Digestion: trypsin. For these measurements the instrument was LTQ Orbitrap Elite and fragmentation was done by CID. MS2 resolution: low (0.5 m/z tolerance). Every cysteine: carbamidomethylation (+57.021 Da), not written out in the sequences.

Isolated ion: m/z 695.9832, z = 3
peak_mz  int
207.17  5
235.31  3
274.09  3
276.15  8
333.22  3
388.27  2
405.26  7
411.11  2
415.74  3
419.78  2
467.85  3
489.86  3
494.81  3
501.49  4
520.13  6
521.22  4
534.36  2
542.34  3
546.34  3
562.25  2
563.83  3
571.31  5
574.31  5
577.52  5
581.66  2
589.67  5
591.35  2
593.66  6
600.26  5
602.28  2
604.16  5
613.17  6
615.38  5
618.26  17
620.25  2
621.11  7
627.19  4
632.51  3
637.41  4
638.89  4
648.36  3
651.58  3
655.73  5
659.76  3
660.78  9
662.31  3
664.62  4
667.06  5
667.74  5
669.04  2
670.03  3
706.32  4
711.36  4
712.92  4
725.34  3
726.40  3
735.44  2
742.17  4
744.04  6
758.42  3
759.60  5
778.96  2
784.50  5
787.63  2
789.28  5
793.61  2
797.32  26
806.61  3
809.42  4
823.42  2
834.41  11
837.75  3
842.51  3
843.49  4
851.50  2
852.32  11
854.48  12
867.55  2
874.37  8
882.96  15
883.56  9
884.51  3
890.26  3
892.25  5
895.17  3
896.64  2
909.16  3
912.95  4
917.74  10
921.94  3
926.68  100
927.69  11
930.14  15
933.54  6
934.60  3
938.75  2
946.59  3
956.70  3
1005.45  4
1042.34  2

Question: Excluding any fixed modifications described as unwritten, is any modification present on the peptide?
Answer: The answer is no.

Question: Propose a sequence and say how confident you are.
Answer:
1) SFSGDGSGLHHAVGAWDETR - very strong, 99%

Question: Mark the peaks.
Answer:
- 926.68: y18 2+
- 797.32: y15 2+
- 618.26: y18 3+ or b13-H2O 2+
- 882.96: y17 2+
- 854.48: y16 2+
- 834.41: y7
- 917.74: y18-H2O 2+
- 405.26: y3
- 933.54: y8
- 706.32: y5
- 934.60: y8 iso1

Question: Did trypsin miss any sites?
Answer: No missed cleavages.

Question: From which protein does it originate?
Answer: Lipoprotein (MXAN_2710, Q1D8U6, Myxococcus xanthus), residues 160 to 179.

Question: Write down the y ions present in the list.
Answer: y3, y5, y7, y8, y15, y16, y17 and y18.

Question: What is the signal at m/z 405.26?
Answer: m/z 405.26 represents y3, namely the last 3 residues (ETR), charge 1+.